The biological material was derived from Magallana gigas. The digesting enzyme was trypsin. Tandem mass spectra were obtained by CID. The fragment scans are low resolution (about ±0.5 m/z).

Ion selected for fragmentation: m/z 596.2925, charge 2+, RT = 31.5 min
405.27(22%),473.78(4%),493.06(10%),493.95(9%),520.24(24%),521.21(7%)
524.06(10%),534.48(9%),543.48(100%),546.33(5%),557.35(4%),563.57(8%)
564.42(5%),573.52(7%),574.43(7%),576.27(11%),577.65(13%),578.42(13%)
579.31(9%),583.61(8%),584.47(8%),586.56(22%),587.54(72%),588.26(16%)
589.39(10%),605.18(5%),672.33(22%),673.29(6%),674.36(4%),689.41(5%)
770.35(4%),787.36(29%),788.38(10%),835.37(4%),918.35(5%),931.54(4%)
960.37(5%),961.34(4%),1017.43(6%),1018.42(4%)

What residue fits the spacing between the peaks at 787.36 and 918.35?
Subtraction gives 130.99, which matches the residue mass of methionine (M) (131.04).

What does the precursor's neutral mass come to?
1190.570 Da, found by subtracting 1.00728 from the m/z and multiplying the difference by 2.

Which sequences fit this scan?
RAEVTDDMVR
Reliability: 99%

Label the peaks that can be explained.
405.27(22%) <y3>,473.78(4%) <unassigned>,493.06(10%) <unassigned>,493.95(9%) <unassigned>,520.24(24%) <y4>,521.21(7%) <y4 isotope>
524.06(10%) <unassigned>,534.48(9%) <unassigned>,543.48(100%) <unassigned>,546.33(5%) <unassigned>,557.35(4%) <b5>,563.57(8%) <unassigned>
564.42(5%) <unassigned>,573.52(7%) <unassigned>,574.43(7%) <unassigned>,576.27(11%) <unassigned>,577.65(13%) <unassigned>,578.42(13%) <unassigned>
579.31(9%) <unassigned>,583.61(8%) <unassigned>,584.47(8%) <unassigned>,586.56(22%) <unassigned>,587.54(72%) <precursor-H2O(2+)>,588.26(16%) <unassigned>
589.39(10%) <unassigned>,605.18(5%) <unassigned>,672.33(22%) <b6>,673.29(6%) <b6 isotope>,674.36(4%) <unassigned>,689.41(5%) <unassigned>
770.35(4%) <b7-NH3>,787.36(29%) <b7>,788.38(10%) <b7 isotope>,835.37(4%) <y7>,918.35(5%) <b8>,931.54(4%) <unassigned>
960.37(5%) <unassigned>,961.34(4%) <unassigned>,1017.43(6%) <unassigned>,1018.42(4%) <unassigned>

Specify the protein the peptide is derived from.
Tryptophan--tRNA ligase, cytoplasmic (A0A8W8L106), residues 389 to 398; the same sequence is also encoded elsewhere (other genes: 3).

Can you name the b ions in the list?
b5, b6, b7 and b8.